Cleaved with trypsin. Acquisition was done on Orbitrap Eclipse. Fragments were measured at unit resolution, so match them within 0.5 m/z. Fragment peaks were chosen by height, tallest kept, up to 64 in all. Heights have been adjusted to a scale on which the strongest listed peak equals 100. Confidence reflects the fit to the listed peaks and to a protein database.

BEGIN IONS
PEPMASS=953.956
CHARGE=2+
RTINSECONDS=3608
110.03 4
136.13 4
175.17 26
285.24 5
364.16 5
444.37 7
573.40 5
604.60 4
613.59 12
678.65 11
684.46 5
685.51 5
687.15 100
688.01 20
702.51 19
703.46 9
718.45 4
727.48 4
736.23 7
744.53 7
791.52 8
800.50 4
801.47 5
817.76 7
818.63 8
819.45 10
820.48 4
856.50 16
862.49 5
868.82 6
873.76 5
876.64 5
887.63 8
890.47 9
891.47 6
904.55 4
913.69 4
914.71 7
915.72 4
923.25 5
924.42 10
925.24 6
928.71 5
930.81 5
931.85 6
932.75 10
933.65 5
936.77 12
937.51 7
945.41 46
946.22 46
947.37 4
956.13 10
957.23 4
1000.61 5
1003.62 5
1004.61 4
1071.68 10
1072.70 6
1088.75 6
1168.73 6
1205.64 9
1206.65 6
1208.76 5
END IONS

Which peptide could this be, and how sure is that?
GNTFDFHALSDEELRR
Estimated confidence: firm
Other possibilities: none

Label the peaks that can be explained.
175.17	y1+
444.37	y3+
573.40	y4+
702.51	y5+
904.55	y7+
1088.75	y9+
613.59	y10++
687.15	y11++
744.53	y12++
819.45	b7+
890.47	b8+
1003.62	b9+
1205.64	b11+
684.46	y5-H2O+
685.51	y5-NH3+
800.50	y6-NH3+
1000.61	y8-NH3+
1071.68	y9-NH3+
1208.76	y10-NH3+
801.47	b7-H2O+
791.52	a7+
862.49	a8+
945.41	prec-H2O++
110.03	imm(H)
703.46	y5+ isotope
820.48	b7+ isotope
891.47	b8+ isotope
1206.65	b11+ isotope

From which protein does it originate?
Uncharacterized protein (TGME49_231410, A0A125YYF7), residues 493 to 508.

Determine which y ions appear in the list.
y1, y3, y4, y5, y7, y9, y10, y11 and y12.